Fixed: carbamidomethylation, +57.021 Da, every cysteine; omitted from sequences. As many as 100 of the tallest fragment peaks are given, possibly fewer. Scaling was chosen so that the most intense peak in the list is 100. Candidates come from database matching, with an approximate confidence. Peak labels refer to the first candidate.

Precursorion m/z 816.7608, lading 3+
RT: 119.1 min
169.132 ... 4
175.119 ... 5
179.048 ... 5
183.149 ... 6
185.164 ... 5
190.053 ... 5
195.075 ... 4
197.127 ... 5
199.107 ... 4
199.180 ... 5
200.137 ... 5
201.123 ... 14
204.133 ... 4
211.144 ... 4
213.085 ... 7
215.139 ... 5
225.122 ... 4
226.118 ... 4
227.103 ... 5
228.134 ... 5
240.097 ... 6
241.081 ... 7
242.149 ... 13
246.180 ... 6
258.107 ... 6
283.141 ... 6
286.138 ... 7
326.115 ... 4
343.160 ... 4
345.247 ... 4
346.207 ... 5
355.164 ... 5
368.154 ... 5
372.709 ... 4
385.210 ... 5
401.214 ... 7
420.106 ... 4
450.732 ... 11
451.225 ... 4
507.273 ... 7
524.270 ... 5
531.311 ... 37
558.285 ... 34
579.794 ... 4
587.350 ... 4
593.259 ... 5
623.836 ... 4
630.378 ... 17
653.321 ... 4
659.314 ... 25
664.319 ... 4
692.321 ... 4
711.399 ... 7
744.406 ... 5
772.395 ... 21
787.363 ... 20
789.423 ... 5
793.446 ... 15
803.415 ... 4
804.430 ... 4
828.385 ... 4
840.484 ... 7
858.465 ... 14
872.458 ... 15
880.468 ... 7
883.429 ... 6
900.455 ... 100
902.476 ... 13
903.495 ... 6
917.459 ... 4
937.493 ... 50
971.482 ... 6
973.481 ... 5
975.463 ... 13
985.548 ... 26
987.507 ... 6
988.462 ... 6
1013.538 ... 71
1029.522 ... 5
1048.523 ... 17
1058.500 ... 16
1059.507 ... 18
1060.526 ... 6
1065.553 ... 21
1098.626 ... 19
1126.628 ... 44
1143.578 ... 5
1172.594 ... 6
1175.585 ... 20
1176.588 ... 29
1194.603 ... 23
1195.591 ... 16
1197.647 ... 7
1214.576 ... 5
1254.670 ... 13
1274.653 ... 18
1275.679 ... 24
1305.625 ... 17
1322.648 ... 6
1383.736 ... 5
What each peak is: y2 +VK at 246.180; y3 +V at 345.247; y5 +GE at 531.311; y6 +V at 630.378; y7 +Y at 793.446; y8 +S at 880.468; y9 +G at 937.493; y10 +Q at 1065.553; y11 +E at 1194.603; y12 +Q at 1322.648; b5 at 659.314; b6 +L at 772.395; b7 +Q at 900.455; b7++ at 450.732; b8 +L at 1013.538; b8++ at 507.273; b9 +L at 1126.628; b10 +Q at 1254.670; y10-NH3 at 1048.523; y10-H2O++ at 524.270; y11-H2O at 1176.588; y12-NH3 at 1305.625; y12-NH3++ at 653.321; b7-NH3 at 883.429; a6 at 744.406; a7 at 872.458; a8 at 985.548; a9 at 1098.626; internal-QE-H2O at 240.097; internal-LQ at 242.149; internal-QE at 258.107; internal-VGE at 286.138
Candidate sequences:
- MLREELQLLQEQGSYVGEVVK: near certain
Formula: C107H178N28O35S
Calculated mass: 2447.2730 Da
Error: -5.1 ppm
Intensity explained: 57%
Backbone bonds with an ion: 14 of 20
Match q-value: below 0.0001
Protein: PSMC5 (MEDL_56152, A0A8S3UCN0)
Residues: 1-21
Precursor neutral mass: 2447.261 Da
Order taken from the database: M1-E5, G17-E18, V20-K21

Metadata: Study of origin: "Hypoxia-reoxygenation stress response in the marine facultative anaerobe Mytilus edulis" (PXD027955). The material is from Mytilus edulis. Conditions of this sample: material: digestive gland mitochondria; extract: phosphoprotein enrichment; treatment: hypoxia-reoxygenation (10 min anoxia, 15 min reoxygenation). Digestion was done with trypsin. The spectra were recorded on Q Exactive.